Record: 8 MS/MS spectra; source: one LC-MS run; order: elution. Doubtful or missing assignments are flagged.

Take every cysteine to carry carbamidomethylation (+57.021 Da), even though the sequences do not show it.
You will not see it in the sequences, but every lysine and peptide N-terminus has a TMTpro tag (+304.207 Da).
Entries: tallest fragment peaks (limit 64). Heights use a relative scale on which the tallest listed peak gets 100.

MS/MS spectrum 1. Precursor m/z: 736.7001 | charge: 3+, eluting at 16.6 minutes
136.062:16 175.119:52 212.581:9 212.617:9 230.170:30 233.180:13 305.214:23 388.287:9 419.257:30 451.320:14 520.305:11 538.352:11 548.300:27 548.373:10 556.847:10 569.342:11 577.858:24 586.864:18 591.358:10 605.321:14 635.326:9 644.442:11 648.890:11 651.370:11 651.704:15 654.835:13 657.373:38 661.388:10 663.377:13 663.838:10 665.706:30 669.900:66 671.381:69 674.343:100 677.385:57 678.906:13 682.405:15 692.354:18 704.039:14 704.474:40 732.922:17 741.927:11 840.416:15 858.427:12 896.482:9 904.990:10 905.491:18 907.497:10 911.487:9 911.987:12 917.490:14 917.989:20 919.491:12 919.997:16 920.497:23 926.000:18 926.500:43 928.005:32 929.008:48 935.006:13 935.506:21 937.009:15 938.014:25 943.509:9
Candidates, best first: {"NEGS[Phospho]PSPRQS[Phospho]PKR": 0.45, "NEGSPS[Phospho]PRQS[Phospho]PKR": 0.40, "NEGS[Phospho]PS[Phospho]PRQSPKR": 0.10}
The fragments leave the site open.
Fragment annotation (first sequence): 674.343 -> b4-H3PO4 | 669.900 -> y9-H3PO4 2+ | 175.119 -> y1 | 704.474 -> y3 | 419.257 -> b1 | 548.300 -> b2 | 577.858 -> y7-H3PO4 2+ | 305.214 -> whole tag | 704.039 -> precursor-H3PO4 3+ | 605.321 -> b3 | 858.427 -> b6-H3PO4 | 520.305 -> a2

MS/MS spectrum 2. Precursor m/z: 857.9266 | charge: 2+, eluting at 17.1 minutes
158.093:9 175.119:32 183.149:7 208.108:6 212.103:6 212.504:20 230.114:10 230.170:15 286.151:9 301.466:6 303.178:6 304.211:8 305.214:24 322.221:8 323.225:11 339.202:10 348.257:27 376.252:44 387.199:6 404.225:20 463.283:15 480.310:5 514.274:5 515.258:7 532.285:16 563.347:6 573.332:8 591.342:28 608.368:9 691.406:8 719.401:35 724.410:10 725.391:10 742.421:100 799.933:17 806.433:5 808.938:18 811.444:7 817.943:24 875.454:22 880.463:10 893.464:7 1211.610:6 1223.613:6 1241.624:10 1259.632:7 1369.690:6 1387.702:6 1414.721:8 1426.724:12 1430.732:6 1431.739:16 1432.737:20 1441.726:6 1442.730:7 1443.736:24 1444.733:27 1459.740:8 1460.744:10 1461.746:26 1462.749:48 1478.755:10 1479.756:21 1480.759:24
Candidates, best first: {"ASQQSS[Phospho]PIQTQR": 0.99}
Intensity explained: 53%
Fragment annotation: 742.421 -> y6 | 376.252 -> b1 | 719.401 -> b4 | 175.119 -> y1 | 591.342 -> b3 | 348.257 -> a1 | 305.214 -> whole tag | 875.454 -> b6-H3PO4 | 404.225 -> y3 | 808.938 -> precursor-H3PO4 2+ | 532.285 -> y4 | 463.283 -> b2 | 724.410 -> y6-H2O | 725.391 -> y6-NH3 | 1241.624 -> y11-H3PO4 | 230.114 -> int QT | 339.202 -> int PIQ | 286.151 -> y2-NH3 | 158.093 -> y1-NH3 | 691.406 -> a4 | 573.332 -> b3-H2O | 811.444 -> y7-H3PO4 | 515.258 -> y4-NH3 | 387.199 -> y3-NH3 | 212.103 -> int QT-H2O | 563.347 -> a3 | 303.178 -> y2 | 514.274 -> y4-H2O | 806.433 -> b5

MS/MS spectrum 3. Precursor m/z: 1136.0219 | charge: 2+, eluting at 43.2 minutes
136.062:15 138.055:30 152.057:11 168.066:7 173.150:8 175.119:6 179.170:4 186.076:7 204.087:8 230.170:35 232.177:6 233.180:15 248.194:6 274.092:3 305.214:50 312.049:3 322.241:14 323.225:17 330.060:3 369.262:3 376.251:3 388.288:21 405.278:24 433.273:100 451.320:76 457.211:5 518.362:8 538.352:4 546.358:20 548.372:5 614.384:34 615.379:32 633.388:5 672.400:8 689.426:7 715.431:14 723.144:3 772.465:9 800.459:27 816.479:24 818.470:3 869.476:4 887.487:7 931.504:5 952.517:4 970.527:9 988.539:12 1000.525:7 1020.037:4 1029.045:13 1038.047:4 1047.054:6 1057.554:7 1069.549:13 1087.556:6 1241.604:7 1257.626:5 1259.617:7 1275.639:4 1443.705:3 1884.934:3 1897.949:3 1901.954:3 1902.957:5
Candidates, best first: {"QLS[Phospho]GQSTSS[Phospho]DTTYK": 0.55, "QLSGQS[Phospho]TSS[Phospho]DTTYK": 0.25, "QLSGQST[Phospho]SS[Phospho]DTTYK": 0.05, "QLS[Phospho]GQSTS[Phospho]SDTTYK": 0.05}
The fragments leave the site open.
Fragment annotation (first sequence): 433.273 -> b1 | 451.320 -> y1 | 305.214 -> whole tag | 614.384 -> y2 | 615.379 -> b3-H3PO4 | 800.459 -> b5-H3PO4 | 405.278 -> a1 | 816.479 -> y4 | 546.358 -> b2 | 715.431 -> y3 | 988.539 -> b7-H3PO4 | 518.362 -> a2 | 672.400 -> b4-H3PO4 | 1000.525 -> y6-H3PO4 | 887.487 -> b6-H3PO4 | 1087.556 -> y7-H3PO4 | 931.504 -> y5 | 1275.639 -> y9-H3PO4

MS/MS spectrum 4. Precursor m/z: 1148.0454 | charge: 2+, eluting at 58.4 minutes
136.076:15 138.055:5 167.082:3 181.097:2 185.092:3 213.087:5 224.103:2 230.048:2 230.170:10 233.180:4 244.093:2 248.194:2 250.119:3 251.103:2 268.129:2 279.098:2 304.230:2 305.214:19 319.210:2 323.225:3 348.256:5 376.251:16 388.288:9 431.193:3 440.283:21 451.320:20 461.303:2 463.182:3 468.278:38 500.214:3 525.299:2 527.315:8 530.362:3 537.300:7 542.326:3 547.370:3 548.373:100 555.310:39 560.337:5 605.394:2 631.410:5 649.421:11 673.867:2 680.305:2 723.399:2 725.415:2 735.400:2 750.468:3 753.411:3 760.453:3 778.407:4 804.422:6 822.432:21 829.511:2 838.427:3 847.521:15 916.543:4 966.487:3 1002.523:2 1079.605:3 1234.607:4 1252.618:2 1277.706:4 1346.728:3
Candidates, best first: {"YSPTS[Phospho]PTYS[Phospho]PTTPK": 0.98}
Intensity explained: 71%
Fragment annotation: 548.373 -> y2 | 555.310 -> b2 | 468.278 -> b1 | 822.432 -> b5-H3PO4 | 440.283 -> a1 | 451.320 -> y1 | 305.214 -> whole tag | 847.521 -> y5 | 136.076 -> Y immonium | 649.421 -> y3 | 527.315 -> a2 | 537.300 -> b2-H2O | 631.410 -> y3-H2O | 916.543 -> y6-H3PO4 | 1277.706 -> y9-H3PO4 | 753.411 -> b4 | 167.082 -> int SP-H2O | 750.468 -> y4 | 1079.605 -> y7-H3PO4 | 185.092 -> int SP | 530.362 -> y2-H2O | 829.511 -> y5-H2O | 735.400 -> b4-H2O | 725.415 -> a4

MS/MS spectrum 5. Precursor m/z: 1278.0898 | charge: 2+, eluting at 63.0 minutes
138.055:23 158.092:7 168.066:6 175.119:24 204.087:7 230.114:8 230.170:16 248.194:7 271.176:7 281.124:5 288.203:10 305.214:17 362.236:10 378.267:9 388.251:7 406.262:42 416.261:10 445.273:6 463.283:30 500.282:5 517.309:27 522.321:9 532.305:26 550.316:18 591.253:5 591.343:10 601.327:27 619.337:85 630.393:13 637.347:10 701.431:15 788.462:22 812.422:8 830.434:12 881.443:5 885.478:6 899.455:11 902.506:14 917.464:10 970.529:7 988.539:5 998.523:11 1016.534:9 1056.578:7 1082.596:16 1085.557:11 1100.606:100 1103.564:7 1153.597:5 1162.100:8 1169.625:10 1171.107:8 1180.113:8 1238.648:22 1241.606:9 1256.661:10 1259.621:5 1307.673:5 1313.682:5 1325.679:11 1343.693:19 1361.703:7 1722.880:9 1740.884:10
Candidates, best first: {"TGSS[Phospho]PNSVSSS[Phospho]PTNSAITQLR": 0.80, "TGSSPNS[Phospho]VSSS[Phospho]PTNSAITQLR": 0.15}
The fragments leave the site open.
Fragment annotation (first sequence): 1100.606 -> y10 | 619.337 -> b4-H3PO4 | 406.262 -> b1 | 463.283 -> b2 | 517.309 -> y4 | 532.305 -> b3-H2O | 175.119 -> y1 | 788.462 -> y7 | 1343.693 -> y13-H3PO4 | 550.316 -> b3 | 305.214 -> whole tag | 1082.596 -> y10-H2O | 701.431 -> y6 | 902.506 -> y8 | 630.393 -> y5 | 830.434 -> b6-H3PO4 | 1740.884 -> y17-H3PO4 | 1256.661 -> y12-H3PO4 | 288.203 -> y2 | 1169.625 -> y11-H3PO4 | 917.464 -> b7-H3PO4 | 416.261 -> y3 | 378.267 -> a1 | 1016.534 -> b8-H3PO4 | 522.321 -> a3 | 230.114 -> int TQ | 271.176 -> y2-NH3 | 1103.564 -> b9-H3PO4 | 158.092 -> y1-NH3 | 885.478 -> y8-NH3 | 445.273 -> b2-H2O | 500.282 -> y4-NH3

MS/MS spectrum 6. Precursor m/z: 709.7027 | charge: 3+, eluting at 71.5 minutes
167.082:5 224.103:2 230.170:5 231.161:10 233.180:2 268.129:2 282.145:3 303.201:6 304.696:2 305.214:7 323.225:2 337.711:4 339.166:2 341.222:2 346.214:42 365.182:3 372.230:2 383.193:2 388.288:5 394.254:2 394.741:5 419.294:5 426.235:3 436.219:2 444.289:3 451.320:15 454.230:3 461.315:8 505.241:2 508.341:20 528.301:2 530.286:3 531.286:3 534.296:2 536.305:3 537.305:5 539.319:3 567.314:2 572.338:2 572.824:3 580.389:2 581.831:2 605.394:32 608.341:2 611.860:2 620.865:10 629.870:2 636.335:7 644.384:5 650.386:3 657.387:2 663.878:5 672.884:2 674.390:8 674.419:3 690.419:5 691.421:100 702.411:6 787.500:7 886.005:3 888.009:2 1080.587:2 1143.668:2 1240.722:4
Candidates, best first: {"RFT[Phospho]PPSTALS[Phospho]PGK": 0.99}
Intensity explained: 71%
Fragment annotation: 691.421 -> b3-H3PO4 | 346.214 -> b3-H3PO4 2+ | 605.394 -> y3 | 508.341 -> y2 | 451.320 -> y1 | 231.161 -> b1 2+ | 620.865 -> y10-H3PO4 2+ | 461.315 -> b1 | 787.500 -> y5-H3PO4 | 305.214 -> whole tag | 303.201 -> y3 2+ | 537.305 -> b7-H3PO4 2+ | 394.741 -> b4-H3PO4 2+ | 1240.722 -> y10-H3PO4 | 337.711 -> y4-H3PO4 2+ | 572.824 -> b8-H3PO4 2+ | 454.230 -> int PPSTA | 282.145 -> int PPS | 674.419 -> y4-H3PO4 | 383.193 -> int PPST | 394.254 -> y5-H3PO4 2+ | 580.389 -> a2 | 567.314 -> int PPSTAL | 572.338 -> y9-H3PO4 2+ | 1143.668 -> y9-H3PO4 | 304.696 -> b2 2+

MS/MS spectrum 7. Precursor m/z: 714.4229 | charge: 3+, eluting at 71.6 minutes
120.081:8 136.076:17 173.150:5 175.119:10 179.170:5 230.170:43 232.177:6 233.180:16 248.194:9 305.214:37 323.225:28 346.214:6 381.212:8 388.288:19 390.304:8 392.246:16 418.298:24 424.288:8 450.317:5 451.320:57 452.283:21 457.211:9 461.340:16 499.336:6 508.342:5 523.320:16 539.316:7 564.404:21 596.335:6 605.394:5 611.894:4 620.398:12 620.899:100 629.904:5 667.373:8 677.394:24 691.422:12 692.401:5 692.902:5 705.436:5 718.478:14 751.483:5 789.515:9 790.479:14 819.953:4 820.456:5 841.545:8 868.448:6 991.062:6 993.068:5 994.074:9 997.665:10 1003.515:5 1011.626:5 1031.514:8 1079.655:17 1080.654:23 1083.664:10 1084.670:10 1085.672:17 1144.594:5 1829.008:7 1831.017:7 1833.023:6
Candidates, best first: {"SFGASGGYIGGKK": 0.99}
Intensity explained: 23%
Fragment annotation: 451.320 -> y1 | 305.214 -> whole tag | 136.076 -> Y immonium | 392.246 -> b1 | 997.665 -> y4 | 120.081 -> F immonium | 1031.514 -> b8 | 667.373 -> b4 | 539.316 -> b2 | 499.336 -> y4 2+ | 868.448 -> b7 | 596.335 -> b3 | 1144.594 -> b9 | 1003.515 -> a8

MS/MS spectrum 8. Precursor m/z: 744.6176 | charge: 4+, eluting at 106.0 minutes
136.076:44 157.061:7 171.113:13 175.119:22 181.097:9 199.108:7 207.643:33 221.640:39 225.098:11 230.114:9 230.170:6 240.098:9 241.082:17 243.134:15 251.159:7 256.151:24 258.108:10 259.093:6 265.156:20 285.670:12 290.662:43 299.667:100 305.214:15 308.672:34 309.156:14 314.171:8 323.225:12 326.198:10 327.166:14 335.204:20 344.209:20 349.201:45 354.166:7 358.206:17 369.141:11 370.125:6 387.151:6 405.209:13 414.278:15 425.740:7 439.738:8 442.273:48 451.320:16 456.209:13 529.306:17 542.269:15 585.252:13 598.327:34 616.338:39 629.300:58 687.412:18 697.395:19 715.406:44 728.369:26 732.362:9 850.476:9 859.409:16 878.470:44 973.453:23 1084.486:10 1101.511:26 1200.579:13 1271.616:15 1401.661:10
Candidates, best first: {"HSSVYPTQEELEAVQNMVSHTER": 0.99}
Intensity explained: 82%
Fragment annotation: 299.667 -> b3-H2O 2+ | 629.300 -> y5 | 442.273 -> b1 | 349.201 -> b4-H2O 2+ | 878.470 -> b5 | 136.076 -> Y immonium | 715.406 -> b4 | 616.338 -> b3 | 221.640 -> b1 2+ | 598.327 -> b3-H2O | 308.672 -> b3 2+ | 1101.511 -> y9 | 728.369 -> y6 | 256.151 -> b2-H2O 2+ | 973.453 -> y8 | 175.119 -> y1 | 265.156 -> b2 2+ | 697.395 -> b4-H2O | 687.412 -> a4 | 529.306 -> b2 | 358.206 -> b4 2+ | 241.082 -> int EE-H2O | 859.409 -> y7 | 414.278 -> a1 | 305.214 -> whole tag | 1271.616 -> y11 | 542.269 -> y4 | 243.134 -> int EL | 327.166 -> int PTQ | 309.156 -> int PTQ-H2O | 405.209 -> y3 | 585.252 -> int PTQEE | 456.209 -> int PTQE | 1200.579 -> y10 | 171.113 -> int AV | 225.098 -> int SH | 369.141 -> int QEE-H2O | 1084.486 -> y9-NH3 | 258.108 -> int QE | 181.097 -> int PT-H2O | 230.114 -> int TQ | 850.476 -> a5 | 240.098 -> int QE-H2O | 439.738 -> b5 2+ | 314.171 -> int LEA | 199.108 -> int PT | 387.151 -> int QEE | 259.093 -> int EE

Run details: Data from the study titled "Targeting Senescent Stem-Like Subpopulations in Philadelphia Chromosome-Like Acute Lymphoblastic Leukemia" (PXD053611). Sample source (organism): Mus musculus. The study looks for mechanisms of therapeutic escape in CRLF2-rearranged Ph-like acute lymphoblastic leukemia patient-derived xenografts treated in vivo with the JAK inhibitor ruxolitinib. Leukemia cells harvested at five treatment timepoints from two xenograft models were combined in one TMT16 phosphoproteomics pool. The pool was fractionated, and each run is one fraction. Digestion enzyme: trypsin. MS/MS on Q Exactive HF, fragmentation by HCD.